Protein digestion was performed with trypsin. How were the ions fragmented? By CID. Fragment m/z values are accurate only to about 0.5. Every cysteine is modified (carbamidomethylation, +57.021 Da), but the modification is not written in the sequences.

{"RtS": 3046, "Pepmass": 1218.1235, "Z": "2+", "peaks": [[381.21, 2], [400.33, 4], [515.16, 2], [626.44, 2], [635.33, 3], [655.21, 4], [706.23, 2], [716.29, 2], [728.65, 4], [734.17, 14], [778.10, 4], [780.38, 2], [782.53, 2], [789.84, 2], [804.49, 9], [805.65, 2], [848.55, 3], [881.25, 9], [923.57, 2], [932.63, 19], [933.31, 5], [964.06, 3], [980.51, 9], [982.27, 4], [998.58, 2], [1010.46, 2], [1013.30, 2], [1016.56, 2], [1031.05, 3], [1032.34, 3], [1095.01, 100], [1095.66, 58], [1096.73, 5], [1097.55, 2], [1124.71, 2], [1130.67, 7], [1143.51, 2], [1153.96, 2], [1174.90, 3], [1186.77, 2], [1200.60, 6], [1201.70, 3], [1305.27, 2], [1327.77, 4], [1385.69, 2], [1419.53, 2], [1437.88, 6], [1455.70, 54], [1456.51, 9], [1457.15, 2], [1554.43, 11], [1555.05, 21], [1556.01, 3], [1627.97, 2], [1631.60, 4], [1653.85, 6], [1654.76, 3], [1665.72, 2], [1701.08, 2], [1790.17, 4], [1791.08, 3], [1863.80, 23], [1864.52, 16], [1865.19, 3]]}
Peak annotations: [(400.33, "y3 +RPK"), (804.49, "y7"), (1016.56, "y9 +PD"), (1130.67, "y10 +N"), (1455.70, "y13 +PEV"), (728.65, "y13^2"), (1555.05, "y14 +V"), (778.10, "y14^2"), (1653.85, "y15 +V"), (1863.80, "y17 +PL"), (932.63, "y17^2"), (982.27, "y18^2 +V"), (1095.01, "y20^2 +PE"), (782.53, "b7"), (881.25, "b8 +V"), (980.51, "b9 +V"), (1631.60, "b15"), (716.29, "y6-NH3"), (1437.88, "y13-H2O"), (923.57, "y17-H2O^2"), (805.65, "y7 iso1"), (1456.51, "y13 iso1"), (1556.01, "y14 iso1"), (1654.76, "y15 iso1")]
Possible sequences:
* MDPEVPLVVPEVNPDAAFDRPK [99%]
PTMs: none
Elemental formula: C109H171N27O34S
Theoretical neutral mass: 2434.2202 Da
Matched intensity: 61%
Neutral mass: 2434.232 Da
Residues whose order the peaks leave open: M1-D2, P3-E4, P6-L7, P10-V12, P14-D15, A16-D19, R20-K22